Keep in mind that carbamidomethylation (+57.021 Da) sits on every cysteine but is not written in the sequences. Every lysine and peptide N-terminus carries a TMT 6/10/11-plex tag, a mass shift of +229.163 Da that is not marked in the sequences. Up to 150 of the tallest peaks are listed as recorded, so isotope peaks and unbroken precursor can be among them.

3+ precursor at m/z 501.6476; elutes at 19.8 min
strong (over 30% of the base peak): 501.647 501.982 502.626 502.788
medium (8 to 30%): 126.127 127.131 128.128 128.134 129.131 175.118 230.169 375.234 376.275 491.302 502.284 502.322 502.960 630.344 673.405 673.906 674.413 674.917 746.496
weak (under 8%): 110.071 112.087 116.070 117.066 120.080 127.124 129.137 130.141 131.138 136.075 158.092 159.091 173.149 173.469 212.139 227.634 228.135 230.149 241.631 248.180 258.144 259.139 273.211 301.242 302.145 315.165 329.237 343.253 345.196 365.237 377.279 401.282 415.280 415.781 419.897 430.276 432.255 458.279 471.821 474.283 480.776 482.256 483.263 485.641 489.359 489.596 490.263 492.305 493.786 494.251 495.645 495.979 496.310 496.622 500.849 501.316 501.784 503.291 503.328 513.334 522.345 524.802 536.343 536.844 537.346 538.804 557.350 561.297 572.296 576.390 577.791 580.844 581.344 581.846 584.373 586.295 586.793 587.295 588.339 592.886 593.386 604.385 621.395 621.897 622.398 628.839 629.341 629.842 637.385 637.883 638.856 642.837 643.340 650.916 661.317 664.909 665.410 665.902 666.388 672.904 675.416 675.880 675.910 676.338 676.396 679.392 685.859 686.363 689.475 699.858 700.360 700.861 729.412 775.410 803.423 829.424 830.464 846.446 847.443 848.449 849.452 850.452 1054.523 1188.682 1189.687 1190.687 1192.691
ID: LKELELGSR [0.99]
Mods: only the fixed ones | Theoretical neutral mass: 1501.9234 Da | Error: -1.6 ppm | Bond coverage: 8 of 8 | Measured neutral mass: 1501.921 Da
Peak labels: 175.118 -> y(1), 432.255 -> y(4), 561.297 -> y(5), 803.423 -> y(7), 580.844 -> y(8)++, 343.253 -> b(1), 415.280 -> b(3)++, 471.821 -> b(4)++, 536.343 -> b(5)++, 592.886 -> b(6)++, 621.395 -> b(7)++, 664.909 -> b(8)++, 158.092 -> y(1)-NH3, 302.145 -> y(3)-NH3, 584.373 -> b(6)-NH3++, 495.645 -> p-H2O+++, 501.647 -> p+++, 112.087 -> imm(R-NH3), 230.169 -> intact tag, 126.127 -> reporter ion, 127.124 -> reporter ion, 127.131 -> reporter ion, 128.128 -> reporter ion, 128.134 -> reporter ion, 129.131 -> reporter ion, 129.137 -> reporter ion, 130.141 -> reporter ion, 131.138 -> reporter ion, 415.781 -> b(3)++ 13C, 495.979 -> p-H2O+++ 13C, 496.310 -> p-H2O+++ 13C2, 501.982 -> p+++ 13C, 536.844 -> b(5)++ 13C, 537.346 -> b(5)++ 13C2, 593.386 -> b(6)++ 13C, 621.897 -> b(7)++ 13C, 622.398 -> b(7)++ 13C2, 665.410 -> b(8)++ 13C

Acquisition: The origin of the sample is Thermochaetoides thermophila. Sample details: strain: CGMCC 3.17990; material: mycelium; medium: CCM medium; time: 3 days growth; temperature: 30, 50 and 55 °C mixed in one TMT set; fraction: 11. Peptides were produced with trypsin as the protease. The fragmentation method was HCD, and the measurements were made on Q Exactive Plus.